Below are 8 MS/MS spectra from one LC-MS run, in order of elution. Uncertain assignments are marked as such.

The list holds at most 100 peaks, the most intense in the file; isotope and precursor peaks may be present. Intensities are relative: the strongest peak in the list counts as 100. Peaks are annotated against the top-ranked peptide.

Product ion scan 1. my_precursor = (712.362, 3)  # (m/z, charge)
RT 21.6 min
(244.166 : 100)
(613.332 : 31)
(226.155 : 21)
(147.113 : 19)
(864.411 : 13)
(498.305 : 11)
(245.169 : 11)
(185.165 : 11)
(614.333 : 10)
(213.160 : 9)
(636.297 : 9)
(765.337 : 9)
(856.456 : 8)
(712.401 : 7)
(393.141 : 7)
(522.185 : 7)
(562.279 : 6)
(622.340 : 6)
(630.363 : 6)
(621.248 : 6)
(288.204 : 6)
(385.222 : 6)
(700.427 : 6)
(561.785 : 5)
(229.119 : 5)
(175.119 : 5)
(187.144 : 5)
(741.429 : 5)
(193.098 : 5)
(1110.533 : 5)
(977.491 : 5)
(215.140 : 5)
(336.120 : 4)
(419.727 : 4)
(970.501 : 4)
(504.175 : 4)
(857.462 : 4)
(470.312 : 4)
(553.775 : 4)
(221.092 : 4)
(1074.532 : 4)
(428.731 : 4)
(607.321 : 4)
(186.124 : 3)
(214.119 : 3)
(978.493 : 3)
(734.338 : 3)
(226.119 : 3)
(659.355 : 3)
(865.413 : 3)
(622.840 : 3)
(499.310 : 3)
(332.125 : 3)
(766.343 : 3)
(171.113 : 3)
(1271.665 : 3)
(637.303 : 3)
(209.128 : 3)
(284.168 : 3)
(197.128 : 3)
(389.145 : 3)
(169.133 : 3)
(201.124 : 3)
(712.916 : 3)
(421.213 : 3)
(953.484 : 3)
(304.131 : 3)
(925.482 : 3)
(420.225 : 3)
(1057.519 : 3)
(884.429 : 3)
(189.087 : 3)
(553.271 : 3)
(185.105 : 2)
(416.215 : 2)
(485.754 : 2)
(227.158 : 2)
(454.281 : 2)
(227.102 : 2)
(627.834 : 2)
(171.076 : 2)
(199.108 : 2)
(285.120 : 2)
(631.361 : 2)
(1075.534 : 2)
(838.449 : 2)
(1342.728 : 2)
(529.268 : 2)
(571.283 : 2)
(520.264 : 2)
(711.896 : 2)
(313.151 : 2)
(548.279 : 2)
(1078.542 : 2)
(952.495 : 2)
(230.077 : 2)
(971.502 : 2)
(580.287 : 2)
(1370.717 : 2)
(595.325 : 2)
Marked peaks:
147.113  y1
244.166  y2
416.215  y4
636.297  y6
765.337  y7
864.411  y8
977.491  y9
1078.542  y10
185.105  b1
284.168  b2
385.222  b3
498.305  b4
613.332  b5
741.429  b6
856.456  b7
428.731  b7++
970.501  b8
485.754  b8++
1057.519  b9
529.268  b9++
1271.665  b11
1370.717  b12
226.155  y2-H2O
595.325  b5-H2O
838.449  b7-H2O
419.727  b7-H2O++
952.495  b8-H2O
953.484  b8-NH3
520.264  b9-H2O++
571.283  b10-NH3++
470.312  a4
1342.728  a12
171.076  internal-ST-H2O
185.165  internal-IV-CO
187.144  internal-TI-CO
189.087  internal-ST
193.098  internal-GY-CO
197.128  internal-TI-H2O
201.124  internal-VT
213.160  internal-IV
215.140  internal-TI
221.092  internal-GY
229.119  internal-ID
230.077  internal-DN
336.120  internal-YGD
393.141  internal-GYGD
227.158  y2-H2O M+1
245.169  y2 M+1
420.225  b7-H2O++ M+1
499.310  b4 M+1
614.333  b5 M+1
637.303  y6 M+1
766.343  y7 M+1
857.462  b7 M+1
865.413  y8 M+1
971.502  b8 M+1
978.493  y9 M+1
Proposed peptides:
1. (+27.99)-RVTIDKDNSTIVEGYGDPK | 0.90
Molecular formula: C91H147N25O34
Stretches of unproven order: G14-Y15, G16-D17

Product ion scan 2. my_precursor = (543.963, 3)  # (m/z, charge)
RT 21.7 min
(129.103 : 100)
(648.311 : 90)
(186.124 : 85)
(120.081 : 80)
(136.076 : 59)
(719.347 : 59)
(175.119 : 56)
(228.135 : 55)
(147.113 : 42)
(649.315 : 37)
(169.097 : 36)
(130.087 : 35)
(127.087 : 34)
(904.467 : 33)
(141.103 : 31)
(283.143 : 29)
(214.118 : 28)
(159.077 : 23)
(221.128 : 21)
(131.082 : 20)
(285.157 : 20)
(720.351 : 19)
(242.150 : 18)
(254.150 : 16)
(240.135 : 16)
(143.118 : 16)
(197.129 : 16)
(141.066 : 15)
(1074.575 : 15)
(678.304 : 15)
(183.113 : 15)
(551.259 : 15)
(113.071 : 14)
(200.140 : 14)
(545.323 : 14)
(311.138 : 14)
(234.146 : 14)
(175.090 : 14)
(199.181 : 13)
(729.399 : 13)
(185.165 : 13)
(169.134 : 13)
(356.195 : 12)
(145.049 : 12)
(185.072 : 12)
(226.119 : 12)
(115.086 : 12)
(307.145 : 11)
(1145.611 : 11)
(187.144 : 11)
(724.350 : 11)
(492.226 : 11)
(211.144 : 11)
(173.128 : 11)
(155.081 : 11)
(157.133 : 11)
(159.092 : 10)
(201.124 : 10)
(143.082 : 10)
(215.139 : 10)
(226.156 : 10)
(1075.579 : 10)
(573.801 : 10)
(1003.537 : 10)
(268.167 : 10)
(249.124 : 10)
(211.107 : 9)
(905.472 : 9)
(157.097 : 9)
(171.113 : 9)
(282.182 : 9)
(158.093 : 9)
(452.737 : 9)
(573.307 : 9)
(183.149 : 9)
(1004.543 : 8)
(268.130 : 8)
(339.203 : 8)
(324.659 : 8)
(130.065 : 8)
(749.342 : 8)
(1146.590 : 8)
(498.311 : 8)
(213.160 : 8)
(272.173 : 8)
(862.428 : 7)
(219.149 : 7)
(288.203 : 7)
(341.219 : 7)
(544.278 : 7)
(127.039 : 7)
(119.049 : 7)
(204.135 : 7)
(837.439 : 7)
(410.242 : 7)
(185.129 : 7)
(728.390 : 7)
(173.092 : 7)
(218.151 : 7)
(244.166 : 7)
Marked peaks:
175.119  y1
551.259  y5
648.311  y6
324.659  y6++
719.347  y7
904.467  y8
452.737  y8++
1003.537  y9
1074.575  y10
1145.611  y11
573.307  y11++
159.077  b2
728.390  b15++
158.093  y1-NH3
141.066  b2-H2O
254.150  b3-H2O
131.082  a2
244.166  a3
226.119  internal-APG
242.150  internal-VAA
285.157  internal-NVA
341.219  internal-VAAV
356.195  internal-NVAA
120.081  imm(F)
649.315  y6 M+1
720.351  y7 M+1
905.472  y8 M+1
1004.543  y9 M+1
1075.579  y10 M+1
Proposed peptides:
1. GTLNVAAVK(+57.02)APGFGDR | 0.90
Molecular formula: C71H116N22O22
Stretches of unproven order: G1-T2, L3-V5, G12-D15

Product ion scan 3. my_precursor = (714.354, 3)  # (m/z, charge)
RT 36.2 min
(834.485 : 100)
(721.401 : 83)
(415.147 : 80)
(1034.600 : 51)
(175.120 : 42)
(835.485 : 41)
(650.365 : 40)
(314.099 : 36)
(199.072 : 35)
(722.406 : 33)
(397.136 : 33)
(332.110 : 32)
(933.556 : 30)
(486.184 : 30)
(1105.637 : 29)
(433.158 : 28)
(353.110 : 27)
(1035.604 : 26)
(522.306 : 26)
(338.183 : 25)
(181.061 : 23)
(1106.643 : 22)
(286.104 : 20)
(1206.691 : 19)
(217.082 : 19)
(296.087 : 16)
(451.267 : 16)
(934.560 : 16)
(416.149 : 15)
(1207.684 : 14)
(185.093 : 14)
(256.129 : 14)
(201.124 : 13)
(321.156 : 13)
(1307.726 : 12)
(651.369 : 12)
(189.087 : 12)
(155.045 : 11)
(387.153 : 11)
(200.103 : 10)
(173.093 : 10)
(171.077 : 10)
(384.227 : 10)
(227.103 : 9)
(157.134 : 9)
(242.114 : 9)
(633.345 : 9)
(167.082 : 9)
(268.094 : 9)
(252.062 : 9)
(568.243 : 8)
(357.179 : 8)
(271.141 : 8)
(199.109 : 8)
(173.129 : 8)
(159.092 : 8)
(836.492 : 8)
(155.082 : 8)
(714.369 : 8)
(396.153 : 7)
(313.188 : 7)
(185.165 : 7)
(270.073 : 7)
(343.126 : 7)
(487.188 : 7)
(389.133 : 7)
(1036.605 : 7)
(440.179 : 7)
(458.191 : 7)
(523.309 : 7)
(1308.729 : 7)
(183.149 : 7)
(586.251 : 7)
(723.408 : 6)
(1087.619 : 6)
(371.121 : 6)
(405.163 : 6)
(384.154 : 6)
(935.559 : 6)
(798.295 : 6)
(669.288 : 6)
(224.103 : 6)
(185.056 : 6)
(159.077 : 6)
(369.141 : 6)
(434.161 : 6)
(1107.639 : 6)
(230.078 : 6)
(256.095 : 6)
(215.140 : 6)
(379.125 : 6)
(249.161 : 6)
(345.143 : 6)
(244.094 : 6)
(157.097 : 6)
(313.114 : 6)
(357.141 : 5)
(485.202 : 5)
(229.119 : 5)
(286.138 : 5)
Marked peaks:
175.120  y1
338.183  y2
451.267  y3
522.306  y4
650.365  y5
721.401  y6
834.485  y7
933.556  y8
1034.600  y9
1105.637  y10
1206.691  y11
1307.726  y12
217.082  b2
332.110  b3
433.158  b4
321.156  y2-NH3
633.345  y5-NH3
1087.619  y10-H2O
199.072  b2-H2O
314.099  b3-H2O
415.147  b4-H2O
486.184  b5-H2O
189.087  a2
405.163  a4
155.082  internal-TA-H2O
159.077  internal-GT
173.093  internal-TA
173.129  internal-TV-CO
200.103  internal-AQ
201.124  internal-TV
230.078  internal-GDG
244.094  internal-AGD
271.141  internal-AQA
313.188  internal-LAQ
345.143  internal-DTAG
384.227  internal-LAQA
416.149  b4-H2O M+1
434.161  b4 M+1
487.188  b5-H2O M+1
523.309  y4 M+1
651.369  y5 M+1
722.406  y6 M+1
723.408  y6 M+2
835.485  y7 M+1
836.492  y7 M+2
934.560  y8 M+1
935.559  y8 M+2
1035.604  y9 M+1
1036.605  y9 M+2
1106.643  y10 M+1
1107.639  y10 M+2
1207.684  y11 M+1
1308.729  y12 M+1
Proposed peptides:
1. (+27.99)-TSDTAGDGTTTATVLAQAIYR | 0.90
Molecular formula: C89H145N25O36
Stretches of unproven order: T1-S2, A5-T9

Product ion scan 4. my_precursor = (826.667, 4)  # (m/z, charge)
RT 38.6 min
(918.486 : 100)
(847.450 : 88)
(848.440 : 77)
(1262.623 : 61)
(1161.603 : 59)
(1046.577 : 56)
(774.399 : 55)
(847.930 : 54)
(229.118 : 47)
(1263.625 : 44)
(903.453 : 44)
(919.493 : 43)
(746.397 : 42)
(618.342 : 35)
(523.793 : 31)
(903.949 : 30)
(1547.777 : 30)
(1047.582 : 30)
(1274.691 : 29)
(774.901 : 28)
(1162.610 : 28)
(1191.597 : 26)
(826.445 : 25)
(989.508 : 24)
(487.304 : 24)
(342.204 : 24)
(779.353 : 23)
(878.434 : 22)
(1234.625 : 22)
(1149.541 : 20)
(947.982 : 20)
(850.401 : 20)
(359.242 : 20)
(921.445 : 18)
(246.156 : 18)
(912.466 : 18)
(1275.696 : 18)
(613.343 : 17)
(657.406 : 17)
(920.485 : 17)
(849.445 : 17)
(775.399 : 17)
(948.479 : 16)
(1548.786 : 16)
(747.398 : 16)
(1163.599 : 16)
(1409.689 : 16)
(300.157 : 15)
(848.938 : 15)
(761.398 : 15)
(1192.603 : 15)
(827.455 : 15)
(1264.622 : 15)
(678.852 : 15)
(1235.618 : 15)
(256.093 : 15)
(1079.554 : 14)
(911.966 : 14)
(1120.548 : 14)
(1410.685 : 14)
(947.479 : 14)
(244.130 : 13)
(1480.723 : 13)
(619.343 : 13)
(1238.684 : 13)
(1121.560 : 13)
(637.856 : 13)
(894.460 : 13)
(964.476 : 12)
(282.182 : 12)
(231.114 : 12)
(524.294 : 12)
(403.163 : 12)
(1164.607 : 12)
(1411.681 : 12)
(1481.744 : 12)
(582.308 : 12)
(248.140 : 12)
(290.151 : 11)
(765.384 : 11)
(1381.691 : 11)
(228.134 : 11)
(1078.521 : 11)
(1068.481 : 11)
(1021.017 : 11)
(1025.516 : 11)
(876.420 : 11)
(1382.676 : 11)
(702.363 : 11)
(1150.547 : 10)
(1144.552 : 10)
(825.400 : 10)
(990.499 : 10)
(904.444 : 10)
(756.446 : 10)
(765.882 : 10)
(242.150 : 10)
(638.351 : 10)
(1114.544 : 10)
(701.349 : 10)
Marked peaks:
246.156  y2
359.242  y3
487.304  y4
618.342  y5
746.397  y6
847.450  y7
918.486  y8
1046.577  y9
523.793  y9++
1161.603  y10
1274.691  y11
637.856  y11++
702.363  y12++
1547.777  y14
774.399  y14++
847.930  y15++
911.966  y16++
947.479  y17++
1021.017  y18++
1381.691  y24++
921.445  y24+++
1025.516  y27+++
229.118  b2
342.204  b3
989.508  b8
1120.548  b9
1191.597  b10
1262.623  b11
1409.689  b12
1480.723  b13
878.434  b15++
765.384  y14-H2O++
903.453  y16-NH3++
1163.599  a10
1234.625  a11
242.150  internal-QL
244.130  internal-DK
290.151  internal-AAF
300.157  internal-DLA
403.163  internal-EMAA
524.294  y9++ M+1
619.343  y5 M+1
747.398  y6 M+1
765.882  y14-H2O++ M+1
774.901  y14++ M+1
775.399  y14++ M+2
903.949  y16-NH3++ M+1
904.444  y16-NH3++ M+2
912.466  y16++ M+1
919.493  y8 M+1
947.982  y17++ M+1
948.479  y17++ M+2
1047.582  y9 M+1
1121.560  b9 M+1
1162.610  y10 M+1
1164.607  a10 M+1
1192.603  b10 M+1
1235.618  a11 M+1
1263.625  b11 M+1
1264.622  b11 M+2
1275.696  y11 M+1
1410.685  b12 M+1
1411.681  b12 M+2
1548.786  y14 M+1
Proposed peptides:
1. LDLAQYREMAAFAQFGSELDKATQMQLAR isolated at M+1 | 0.99
Molecular formula: C144H228N40O45S2
Stretches of unproven order: L1-D2, A4-Q5, Y6-E8, G16-S17, A28-R29

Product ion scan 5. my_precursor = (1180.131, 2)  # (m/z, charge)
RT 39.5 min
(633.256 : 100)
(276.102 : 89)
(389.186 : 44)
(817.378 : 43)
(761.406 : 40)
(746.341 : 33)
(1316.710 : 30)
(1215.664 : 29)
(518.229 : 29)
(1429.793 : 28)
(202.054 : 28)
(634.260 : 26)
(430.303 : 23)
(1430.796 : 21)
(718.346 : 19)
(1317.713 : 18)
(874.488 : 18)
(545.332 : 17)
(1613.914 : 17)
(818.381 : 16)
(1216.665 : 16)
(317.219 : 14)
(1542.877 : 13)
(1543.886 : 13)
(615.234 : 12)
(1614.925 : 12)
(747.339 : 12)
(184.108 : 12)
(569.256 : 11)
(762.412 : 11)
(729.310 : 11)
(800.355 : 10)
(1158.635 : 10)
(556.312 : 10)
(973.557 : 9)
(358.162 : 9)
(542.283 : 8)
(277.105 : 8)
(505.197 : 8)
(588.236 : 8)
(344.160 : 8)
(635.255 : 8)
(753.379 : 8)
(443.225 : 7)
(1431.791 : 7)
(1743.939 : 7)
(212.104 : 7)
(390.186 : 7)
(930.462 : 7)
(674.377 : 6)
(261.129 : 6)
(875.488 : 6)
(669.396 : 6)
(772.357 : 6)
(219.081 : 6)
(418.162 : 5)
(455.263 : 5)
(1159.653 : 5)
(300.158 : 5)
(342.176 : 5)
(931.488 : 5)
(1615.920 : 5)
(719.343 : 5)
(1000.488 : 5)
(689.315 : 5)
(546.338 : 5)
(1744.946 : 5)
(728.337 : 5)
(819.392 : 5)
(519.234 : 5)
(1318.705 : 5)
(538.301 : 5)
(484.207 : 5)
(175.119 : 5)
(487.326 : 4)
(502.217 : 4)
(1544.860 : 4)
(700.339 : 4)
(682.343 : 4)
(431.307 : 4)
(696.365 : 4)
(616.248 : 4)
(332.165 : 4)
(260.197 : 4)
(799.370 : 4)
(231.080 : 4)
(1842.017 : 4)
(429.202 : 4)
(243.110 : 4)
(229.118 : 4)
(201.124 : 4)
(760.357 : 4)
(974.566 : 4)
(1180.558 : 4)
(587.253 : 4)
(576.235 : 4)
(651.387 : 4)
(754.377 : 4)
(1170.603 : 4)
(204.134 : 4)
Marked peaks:
260.197  y2
317.219  y3
430.303  y4
545.332  y5
674.377  y6
761.406  y7
874.488  y8
973.557  y9
1158.635  y11
1215.664  y12
1316.710  y13
1429.793  y14
1542.877  y15
1613.914  y16
1842.017  y18
276.102  b2
389.186  b3
518.229  b4
633.256  b5
746.341  b6
817.378  b7
930.462  b8
212.104  b2-CH4SO
569.256  b5-CH4SO
682.343  b6-CH4SO
728.337  b6-H2O
753.379  b7-CH4SO
799.370  b7-H2O
718.346  a6
201.124  internal-IS
229.118  internal-DI
243.110  internal-GGQ
261.129  internal-M(+15.99)L
300.158  internal-DIA
342.176  internal-GGQV
358.162  internal-LED
429.202  internal-EDIA
505.197  internal-M(+15.99)LED
277.105  b2 M+1
390.186  b3 M+1
431.307  y4 M+1
519.234  b4 M+1
546.338  y5 M+1
634.260  b5 M+1
719.343  a6 M+1
747.339  b6 M+1
754.377  b7-CH4SO M+1
762.412  y7 M+1
818.381  b7 M+1
819.392  b7 M+2
875.488  y8 M+1
974.566  y9 M+1
1216.665  y12 M+1
1317.713  y13 M+1
1318.705  y13 M+2
1430.796  y14 M+1
1431.791  y14 M+2
1543.886  y15 M+1
1614.925  y16 M+1
1615.920  y16 M+2
Proposed peptides:
1. (+57.02)-AM(+15.99)LEDIAILTGGQVISEDLGIK | 0.75

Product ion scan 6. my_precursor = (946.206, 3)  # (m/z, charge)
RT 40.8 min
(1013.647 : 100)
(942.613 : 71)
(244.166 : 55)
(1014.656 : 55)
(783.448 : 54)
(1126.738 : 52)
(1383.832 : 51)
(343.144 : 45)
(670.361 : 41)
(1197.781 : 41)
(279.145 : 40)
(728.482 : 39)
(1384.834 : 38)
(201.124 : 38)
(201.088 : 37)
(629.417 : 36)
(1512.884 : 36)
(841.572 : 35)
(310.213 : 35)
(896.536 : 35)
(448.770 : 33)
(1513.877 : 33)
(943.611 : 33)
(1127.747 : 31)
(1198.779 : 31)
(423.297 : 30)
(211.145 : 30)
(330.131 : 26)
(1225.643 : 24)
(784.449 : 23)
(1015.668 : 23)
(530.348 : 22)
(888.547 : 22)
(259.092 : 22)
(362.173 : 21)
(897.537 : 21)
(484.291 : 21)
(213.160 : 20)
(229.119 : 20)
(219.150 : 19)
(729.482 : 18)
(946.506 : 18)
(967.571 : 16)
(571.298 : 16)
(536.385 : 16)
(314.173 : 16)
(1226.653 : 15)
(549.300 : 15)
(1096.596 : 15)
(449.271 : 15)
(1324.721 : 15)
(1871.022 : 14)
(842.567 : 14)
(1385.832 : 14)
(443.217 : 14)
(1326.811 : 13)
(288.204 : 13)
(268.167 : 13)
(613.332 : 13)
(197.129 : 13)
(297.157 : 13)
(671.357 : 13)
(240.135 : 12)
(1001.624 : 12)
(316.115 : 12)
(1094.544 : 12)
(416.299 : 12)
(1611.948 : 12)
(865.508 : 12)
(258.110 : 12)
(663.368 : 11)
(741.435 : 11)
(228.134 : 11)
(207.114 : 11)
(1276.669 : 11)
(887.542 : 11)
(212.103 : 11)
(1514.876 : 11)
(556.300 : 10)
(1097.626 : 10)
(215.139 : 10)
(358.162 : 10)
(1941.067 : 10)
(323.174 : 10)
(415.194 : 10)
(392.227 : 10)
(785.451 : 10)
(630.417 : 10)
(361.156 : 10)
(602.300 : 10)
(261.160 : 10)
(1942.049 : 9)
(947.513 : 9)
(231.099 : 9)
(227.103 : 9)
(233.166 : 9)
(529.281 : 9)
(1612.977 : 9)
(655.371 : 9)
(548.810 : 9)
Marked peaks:
288.204  y2
416.299  y3
530.348  y4
629.417  y5
728.482  y6
841.572  y7
942.613  y8
1013.647  y9
1126.738  y10
1197.781  y11
1326.811  y12
1383.832  y13
1512.884  y14
1611.948  y15
1941.067  y18
361.156  b3
571.298  b5
670.361  b6
783.448  b7
392.227  b7++
896.536  b8
448.770  b8++
967.571  b9
484.291  b9++
1096.596  b10
548.810  b10++
1225.643  b11
613.332  b11++
1324.721  b12
297.157  b3-CH4SO
343.144  b3-H2O
197.129  internal-TL-H2O
201.088  internal-AE
201.124  internal-EV-CO
211.145  internal-PL
213.160  internal-LV
215.139  internal-TL
229.119  internal-EV
231.099  internal-EE-CO
258.110  internal-GEA
259.092  internal-EE
310.213  internal-PLV
314.173  internal-IAE
316.115  internal-EGE
330.131  internal-AEE
358.162  internal-EEV
423.297  internal-PLVI
443.217  internal-IAEE
536.385  internal-PLVII
449.271  b8++ M+1
630.417  y5 M+1
729.482  y6 M+1
784.449  b7 M+1
785.451  b7 M+2
897.537  b8 M+1
943.611  y8 M+1
1014.656  y9 M+1
1015.668  y9 M+2
1127.747  y10 M+1
1198.779  y11 M+1
1226.653  b11 M+1
1384.834  y13 M+1
1385.832  y13 M+2
1513.877  y14 M+1
1514.876  y14 M+2
Proposed peptides:
1. (+27.99)-M(+15.99)GKPLVIIAEEVEGEALATLVVNKLR | 0.80

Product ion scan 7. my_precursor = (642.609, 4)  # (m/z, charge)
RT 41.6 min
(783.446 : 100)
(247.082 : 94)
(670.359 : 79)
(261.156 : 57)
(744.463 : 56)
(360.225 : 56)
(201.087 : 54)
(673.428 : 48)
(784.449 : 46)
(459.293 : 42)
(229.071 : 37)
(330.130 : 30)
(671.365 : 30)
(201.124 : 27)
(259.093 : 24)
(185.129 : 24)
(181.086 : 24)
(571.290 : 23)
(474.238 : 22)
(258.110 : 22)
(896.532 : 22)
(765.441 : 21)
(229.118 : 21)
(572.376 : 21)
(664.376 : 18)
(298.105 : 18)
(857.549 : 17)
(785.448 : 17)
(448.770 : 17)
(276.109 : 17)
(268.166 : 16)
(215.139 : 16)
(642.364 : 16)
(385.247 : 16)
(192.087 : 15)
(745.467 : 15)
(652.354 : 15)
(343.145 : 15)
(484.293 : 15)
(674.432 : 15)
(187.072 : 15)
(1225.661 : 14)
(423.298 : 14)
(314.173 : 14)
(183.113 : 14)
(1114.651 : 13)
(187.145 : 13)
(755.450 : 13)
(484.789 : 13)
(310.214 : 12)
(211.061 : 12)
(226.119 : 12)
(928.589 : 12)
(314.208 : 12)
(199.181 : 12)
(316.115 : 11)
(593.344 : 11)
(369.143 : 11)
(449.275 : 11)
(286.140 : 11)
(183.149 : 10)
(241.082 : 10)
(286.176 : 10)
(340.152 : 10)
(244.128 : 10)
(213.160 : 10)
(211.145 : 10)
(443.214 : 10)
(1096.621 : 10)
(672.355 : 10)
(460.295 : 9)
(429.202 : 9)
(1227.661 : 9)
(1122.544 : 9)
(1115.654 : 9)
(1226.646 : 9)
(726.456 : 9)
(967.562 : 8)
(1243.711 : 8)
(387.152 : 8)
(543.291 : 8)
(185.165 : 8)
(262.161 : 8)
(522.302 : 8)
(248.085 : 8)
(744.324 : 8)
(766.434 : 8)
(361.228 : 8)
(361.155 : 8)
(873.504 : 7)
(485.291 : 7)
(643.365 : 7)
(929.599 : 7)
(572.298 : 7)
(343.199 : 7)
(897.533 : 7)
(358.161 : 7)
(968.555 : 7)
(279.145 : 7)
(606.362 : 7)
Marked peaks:
261.156  y2
360.225  y3
459.293  y4
572.376  y5
673.428  y6
744.463  y7
857.549  y8
928.589  y9
1114.651  y11
1243.711  y12
361.155  b3
571.290  b5
670.359  b6
783.446  b7
896.532  b8
448.770  b8++
967.562  b9
484.293  b9++
1096.621  b10
1225.661  b11
244.128  y2-NH3
343.199  y3-NH3
726.456  y7-H2O
343.145  b3-H2O
606.362  b6-CH4SO
652.354  b6-H2O
765.441  b7-H2O
642.364  a6
755.450  a7
183.149  internal-PL-CO
185.129  internal-IA
185.165  internal-LV-CO
187.072  internal-EG
187.145  internal-TL-CO
201.087  internal-AE
201.124  internal-EV-CO
211.145  internal-PL
213.160  internal-LV
215.139  internal-TL
229.118  internal-EV
241.082  internal-EE-H2O
258.110  internal-GEA
259.093  internal-EE
268.166  internal-LAT-H2O
286.140  internal-VEG
286.176  internal-LAT
298.105  internal-EGE-H2O
310.214  internal-PLV
314.173  internal-IAE
314.208  internal-TLV
316.115  internal-EGE
330.130  internal-AEE
340.152  internal-EEV-H2O
358.161  internal-EEV
385.247  internal-ATLV
387.152  internal-EGEA
423.298  internal-PLVI
429.202  internal-AEEV
443.214  internal-IAEE
262.161  y2 M+1
361.228  y3 M+1
449.275  b8++ M+1
460.295  y4 M+1
572.298  b5 M+1
643.365  a6 M+1
671.365  b6 M+1
674.432  y6 M+1
745.467  y7 M+1
784.449  b7 M+1
785.448  b7 M+2
897.533  b8 M+1
929.599  y9 M+1
1115.654  y11 M+1
Proposed peptides:
1. (+27.99)-M(+15.99)GKPLVIIAEEVEGEALATLVVNK | 0.60
2. M(+15.99)GK(+27.99)PLVIIAEEVEGEALATLVVNK | 0.20

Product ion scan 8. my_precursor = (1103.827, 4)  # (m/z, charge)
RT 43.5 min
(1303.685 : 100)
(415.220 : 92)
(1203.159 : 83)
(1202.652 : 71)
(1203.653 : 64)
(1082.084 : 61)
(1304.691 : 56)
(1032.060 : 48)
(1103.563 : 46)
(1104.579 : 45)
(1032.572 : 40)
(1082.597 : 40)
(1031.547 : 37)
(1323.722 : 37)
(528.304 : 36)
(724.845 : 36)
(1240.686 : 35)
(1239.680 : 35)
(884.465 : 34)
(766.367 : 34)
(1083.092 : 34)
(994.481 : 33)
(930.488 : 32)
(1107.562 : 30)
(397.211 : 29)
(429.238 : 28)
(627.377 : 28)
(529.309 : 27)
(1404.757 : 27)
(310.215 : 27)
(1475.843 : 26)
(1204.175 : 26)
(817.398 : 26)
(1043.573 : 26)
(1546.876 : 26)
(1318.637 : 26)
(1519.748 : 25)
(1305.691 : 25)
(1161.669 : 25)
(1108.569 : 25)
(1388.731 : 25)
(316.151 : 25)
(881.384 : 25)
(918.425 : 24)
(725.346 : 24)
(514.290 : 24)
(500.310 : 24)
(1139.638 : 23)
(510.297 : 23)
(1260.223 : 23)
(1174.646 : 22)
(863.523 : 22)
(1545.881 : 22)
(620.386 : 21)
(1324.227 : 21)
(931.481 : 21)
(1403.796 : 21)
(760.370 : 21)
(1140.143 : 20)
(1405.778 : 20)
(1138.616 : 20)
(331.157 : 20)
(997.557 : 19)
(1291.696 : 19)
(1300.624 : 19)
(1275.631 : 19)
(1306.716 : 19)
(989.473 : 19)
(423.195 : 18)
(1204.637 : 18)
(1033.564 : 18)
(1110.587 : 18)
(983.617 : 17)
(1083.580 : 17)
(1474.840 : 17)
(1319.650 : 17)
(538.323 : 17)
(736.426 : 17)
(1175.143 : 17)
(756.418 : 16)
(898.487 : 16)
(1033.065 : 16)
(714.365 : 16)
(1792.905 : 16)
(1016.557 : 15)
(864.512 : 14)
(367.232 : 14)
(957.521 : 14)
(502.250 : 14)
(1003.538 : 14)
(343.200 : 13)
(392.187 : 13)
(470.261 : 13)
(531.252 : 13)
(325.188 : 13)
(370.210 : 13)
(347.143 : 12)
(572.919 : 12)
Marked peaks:
423.195  y3
766.367  y6
881.384  y7
994.481  y8
1107.562  y9
1303.685  y11
1240.686  y22++
415.220  b4
528.304  b5
627.377  b6
756.418  b7
884.465  b8
997.557  b9
817.398  y7-CH4SO
1239.680  y11-CH4SO
397.211  b4-H2O
510.297  b5-H2O
500.310  a5
310.215  internal-PVI
316.151  internal-VES
429.238  internal-IVES
470.261  internal-IVEQ
538.323  internal-PVILD
529.309  b5 M+1
1108.569  y9 M+1
1304.691  y11 M+1
1305.691  y11 M+2
Proposed peptides:
1. LTAEIVEQIVESDVEEFKVIYLDTATATPVILDTLEM(+15.99)EK isolated at M+1 | 0.90
Molecular formula: C197H320N42O69S
Stretches of unproven order: L1-E4, V10-F17, K18-T28, P29-V30, T34-E36, M37-K39

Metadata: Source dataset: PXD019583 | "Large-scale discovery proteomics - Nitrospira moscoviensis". The origin of the sample is Nitrospira moscoviensis. Recorded for this sample: strain: M-1; genome: NZ_CP011801.1; material: cells; medium: NOB mineral salts medium with nitrite; setting: membrane bioreactor, steady state; extract: membrane protein fraction (DDM solubilised). For digestion, trypsin was used. Mass spectrometer: Q Exactive.